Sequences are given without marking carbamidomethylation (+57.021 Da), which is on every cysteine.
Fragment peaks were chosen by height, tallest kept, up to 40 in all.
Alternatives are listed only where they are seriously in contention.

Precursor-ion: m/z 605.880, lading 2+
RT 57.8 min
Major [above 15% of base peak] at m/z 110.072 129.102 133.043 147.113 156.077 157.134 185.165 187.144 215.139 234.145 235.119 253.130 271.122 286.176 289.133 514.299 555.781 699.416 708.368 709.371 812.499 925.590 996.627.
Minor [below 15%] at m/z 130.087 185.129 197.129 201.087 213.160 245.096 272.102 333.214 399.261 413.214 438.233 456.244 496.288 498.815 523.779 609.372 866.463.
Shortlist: {"TIAILGKPNVGK": "near certain"}
Modifications: none; Formula: C55H99N15O15; Monoisotopic mass: 1209.7445 Da; Bond coverage: 6 of 11; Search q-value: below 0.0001; Source protein: GTPase Der (engA, A0AAI8MN00); Location: 3-14; Organism: Helicobacter cinaedi; Precursor neutral mass: 1209.745 Da; Residues the ladder does not order: T1-I2, G6-K7, P8-G11
Fragment assignments:
y1-H2O: 129.102
y1-NH3: 130.087
y1: 147.113
internal IA-CO: 157.134
internal IA: 185.129
a2: 187.144
b2-H2O: 197.129
b2: 215.139
b3: 286.176
b4: 399.261
y10++: 498.815
y5: 514.299
y7: 699.416
y8: 812.499
y9: 925.590
y10: 996.627

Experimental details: The specimen is from Helicobacter cinaedi CCUG 18818 = ATCC BAA-847. Bacterial cells lysed in SDS/urea, reduced with DTT, alkylated with iodoacetamide, trypsin digested, StageTip desalted; nanoLC on 50 cm C18 column, Q Exactive HF-X DDA top-15 HCD; Mascot and X! Tandem search. The sample: strain: ATCC BAA-847. Proteins were cut into peptides with trypsin.